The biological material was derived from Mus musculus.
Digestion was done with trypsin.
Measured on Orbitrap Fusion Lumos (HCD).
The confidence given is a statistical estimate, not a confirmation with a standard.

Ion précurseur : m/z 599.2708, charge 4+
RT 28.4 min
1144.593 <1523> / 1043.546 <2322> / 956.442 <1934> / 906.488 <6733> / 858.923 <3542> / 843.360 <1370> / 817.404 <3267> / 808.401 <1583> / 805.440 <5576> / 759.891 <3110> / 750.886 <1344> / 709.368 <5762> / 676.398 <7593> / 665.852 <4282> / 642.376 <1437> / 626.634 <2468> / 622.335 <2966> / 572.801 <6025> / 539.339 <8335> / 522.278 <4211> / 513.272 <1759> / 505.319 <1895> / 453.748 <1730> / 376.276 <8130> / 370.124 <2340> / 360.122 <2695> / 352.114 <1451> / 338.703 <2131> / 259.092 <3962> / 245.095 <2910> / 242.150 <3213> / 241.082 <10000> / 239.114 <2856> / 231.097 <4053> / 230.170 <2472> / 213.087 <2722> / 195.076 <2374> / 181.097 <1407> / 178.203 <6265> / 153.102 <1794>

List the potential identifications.
EEEEPM(+15.99)DTSSVTHTEHYK(+229.16) (0.95)

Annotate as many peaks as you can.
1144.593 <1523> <y7> / 1043.546 <2322> <y6> / 956.442 <1934> <?> / 906.488 <6733> <y5> / 858.923 <3542> <?> / 843.360 <1370> <?> / 817.404 <3267> <y12^2+> / 808.401 <1583> <y12-18^2+> / 805.440 <5576> <y4> / 759.891 <3110> <y11^2+> / 750.886 <1344> <y11-18^2+> / 709.368 <5762> <y10^2+> / 676.398 <7593> <y3> / 665.852 <4282> <y9^2+> / 642.376 <1437> <?> / 626.634 <2468> <y14^3+> / 622.335 <2966> <y8^2+> / 572.801 <6025> <y7^2+> / 539.339 <8335> <y2> / 522.278 <4211> <y6^2+> / 513.272 <1759> <y6-18^2+> / 505.319 <1895> <?> / 453.748 <1730> <y5^2+> / 376.276 <8130> <y1> / 370.124 <2340> <b3-18> / 360.122 <2695> <int(PM(+15.99)D)> / 352.114 <1451> <?> / 338.703 <2131> <y3^2+> / 259.092 <3962> <b2> / 245.095 <2910> <int(PM(+15.99))> / 242.150 <3213> <?> / 241.082 <10000> <b2-18> / 239.114 <2856> <int(TH)> / 231.097 <4053> <a2> / 230.170 <2472> <cleaved tag> / 213.087 <2722> <?> / 195.076 <2374> <?> / 181.097 <1407> <?> / 178.203 <6265> <?> / 153.102 <1794> <?>

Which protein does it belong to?
Heterogeneous nuclear ribonucleoprotein Q (Hnrnpr, Q8VHM5), residues 14 to 31.

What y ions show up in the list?
y1, y2, y3, y4, y5, y6, y7, y8, y9, y10, y11, y12 and y14.

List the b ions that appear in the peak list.
b2.

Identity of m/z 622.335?
The annotation at m/z 622.335 is y8^2+, which stands for the last 8 residues (VTHTEHYK), charge 2+.